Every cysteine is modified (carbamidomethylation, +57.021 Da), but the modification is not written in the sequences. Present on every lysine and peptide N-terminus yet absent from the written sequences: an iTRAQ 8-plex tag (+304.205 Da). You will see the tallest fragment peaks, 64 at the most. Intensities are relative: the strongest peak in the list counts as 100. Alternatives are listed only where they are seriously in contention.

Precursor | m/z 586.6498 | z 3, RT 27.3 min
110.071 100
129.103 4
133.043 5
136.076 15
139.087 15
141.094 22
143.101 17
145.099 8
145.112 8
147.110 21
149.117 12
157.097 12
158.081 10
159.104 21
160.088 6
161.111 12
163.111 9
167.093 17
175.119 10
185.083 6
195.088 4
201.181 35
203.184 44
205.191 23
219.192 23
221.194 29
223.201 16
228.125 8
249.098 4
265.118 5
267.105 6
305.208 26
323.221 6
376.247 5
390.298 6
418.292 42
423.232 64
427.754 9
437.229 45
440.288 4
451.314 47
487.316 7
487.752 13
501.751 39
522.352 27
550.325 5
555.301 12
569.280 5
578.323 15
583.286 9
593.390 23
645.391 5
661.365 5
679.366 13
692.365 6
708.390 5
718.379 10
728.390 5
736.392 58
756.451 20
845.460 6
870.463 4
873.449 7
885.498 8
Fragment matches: 110.071 -> immonium H; 133.043 -> immonium C(cam); 136.076 -> immonium Y; 167.093 -> int. GH-28; 195.088 -> int. GH; 249.098 -> int. HE-18; 267.105 -> int. HE; 390.298 -> a1; 418.292 -> b1; 437.229 -> b5^2; 451.314 -> y1; 501.751 -> b6^2; 522.352 -> y2; 550.325 -> a2; 578.323 -> b2; 583.286 -> b7^2; 593.390 -> y3; 661.365 -> b3-18; 679.366 -> b3; 718.379 -> b4-18; 736.392 -> b4; 756.451 -> y4; 845.460 -> a5; 873.449 -> b5; 885.498 -> y5
Peptide candidates:
- LCTGHEYAAK, firm, 99%
PTMs: only the fixed ones
Chemical formula: C63[13C]14H124N20[15N]2O22S
Explained intensity: 49%
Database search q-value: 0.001
Protein's organism: Sus scrofa
Precursor neutral mass: 1756.928 Da

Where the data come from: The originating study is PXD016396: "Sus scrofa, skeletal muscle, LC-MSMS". Origin (species): Sus scrofa domesticus. Experimental condition: run type: fraction series; strain: Duroc x Landrace x Large White crossbred; material: longissimus dorsi skeletal muscle; multiplexed diets: control (1.31% lysine), lysine deficiency (0.83% lysine), lysine rescue, pooled reference; fraction: 12. Digested with trypsin. The instrument in this experiment was Orbitrap Fusion; ions were fragmented by HCD.